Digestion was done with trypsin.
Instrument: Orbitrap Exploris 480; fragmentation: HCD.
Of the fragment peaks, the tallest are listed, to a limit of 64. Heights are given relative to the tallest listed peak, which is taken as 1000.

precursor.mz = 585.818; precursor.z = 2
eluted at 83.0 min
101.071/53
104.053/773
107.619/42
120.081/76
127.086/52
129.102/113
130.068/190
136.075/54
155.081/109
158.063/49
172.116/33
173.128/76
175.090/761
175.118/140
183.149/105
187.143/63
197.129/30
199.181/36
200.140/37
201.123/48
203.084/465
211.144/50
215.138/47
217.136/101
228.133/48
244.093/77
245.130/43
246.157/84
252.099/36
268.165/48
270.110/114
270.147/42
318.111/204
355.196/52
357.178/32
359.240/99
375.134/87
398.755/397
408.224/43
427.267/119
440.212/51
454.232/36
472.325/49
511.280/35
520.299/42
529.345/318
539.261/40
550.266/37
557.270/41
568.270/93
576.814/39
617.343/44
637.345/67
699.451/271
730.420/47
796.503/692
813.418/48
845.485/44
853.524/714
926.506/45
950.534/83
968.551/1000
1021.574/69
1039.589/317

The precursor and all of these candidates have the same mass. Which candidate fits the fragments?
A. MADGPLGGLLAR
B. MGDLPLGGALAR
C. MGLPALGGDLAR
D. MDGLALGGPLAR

Choice A, MADGPLGGLLAR.

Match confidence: high, 99%
Ions assigned:
ion	m/z
immonium M	104.05
int. GP-CO	127.09
int. GP	155.08
a2	175.09
y1	175.12
int. PL-CO	183.15
b2	203.08
int. PL	211.14
int. LGG	228.13
int. ADG	244.09
y2	246.16
int. GPL	268.17
int. DGP	270.11
b3	318.11
y3	359.24
b4	375.13
y8^2	398.76
y9^2	427.27
y4	472.33
y11^2	520.30
y5	529.35
p-H2O^2	576.81
y7	699.45
y8	796.50
y9	853.52
y10-H2O	950.53
y10	968.55
y11-H2O	1021.57
y11	1039.59